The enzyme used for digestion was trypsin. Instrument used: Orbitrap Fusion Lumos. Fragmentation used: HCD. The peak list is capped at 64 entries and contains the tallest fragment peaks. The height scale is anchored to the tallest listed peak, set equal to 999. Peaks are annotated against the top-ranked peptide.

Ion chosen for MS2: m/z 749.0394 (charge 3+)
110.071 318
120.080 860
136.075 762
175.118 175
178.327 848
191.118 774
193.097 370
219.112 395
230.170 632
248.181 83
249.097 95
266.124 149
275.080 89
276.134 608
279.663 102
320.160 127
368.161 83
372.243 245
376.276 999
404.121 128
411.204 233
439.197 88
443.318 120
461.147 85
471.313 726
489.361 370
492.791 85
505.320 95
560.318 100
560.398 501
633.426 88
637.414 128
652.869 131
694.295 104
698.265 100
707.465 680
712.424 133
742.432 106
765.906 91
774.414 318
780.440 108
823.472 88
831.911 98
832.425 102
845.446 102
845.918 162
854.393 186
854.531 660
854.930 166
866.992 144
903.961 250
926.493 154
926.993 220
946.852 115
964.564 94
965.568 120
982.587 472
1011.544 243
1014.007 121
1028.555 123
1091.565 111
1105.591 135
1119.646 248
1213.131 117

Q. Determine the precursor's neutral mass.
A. 2244.096 Da = 3 × (m/z − 1.00728).

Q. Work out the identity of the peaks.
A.
- y1, 376.276
- y2, 489.361
- y3, 560.398
- y4, 707.465
- y5, 854.531
- y6, 982.587
- y7, 1119.646
- y9²⁺, 652.869
- y12²⁺, 774.414
- y14²⁺, 903.961
- y16²⁺, 1014.007
- b2, 219.112
- b3, 276.134
- b4, 439.197
- y6-NH3, 965.568
- y12-NH3²⁺, 765.906
- y13-NH3²⁺, 845.918
- a2, 191.118
- a4, 411.204
- int. QH, 266.124
- int. C(+57.02)GG, 275.080
- int. GYV, 320.160
- int. FGY, 368.161
- int. C(+57.02)GGE, 404.121
- imm(H), 110.071
- imm(F), 120.080
- imm(Y), 136.075
- intact tag, 230.170

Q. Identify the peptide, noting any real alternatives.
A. AFGYVC(+57.02)GGEGQHQFFAIK(+229.16)
Conf.: confident, 99%
Lower-ranked matches: none

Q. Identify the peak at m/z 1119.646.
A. m/z 1119.646 represents y7, namely the last 7 residues (HQFFAIK), charge 1+.

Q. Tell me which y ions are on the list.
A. y1, y2, y3, y4, y5, y6, y7, y9, y12, y14 and y16.

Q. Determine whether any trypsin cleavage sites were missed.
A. No.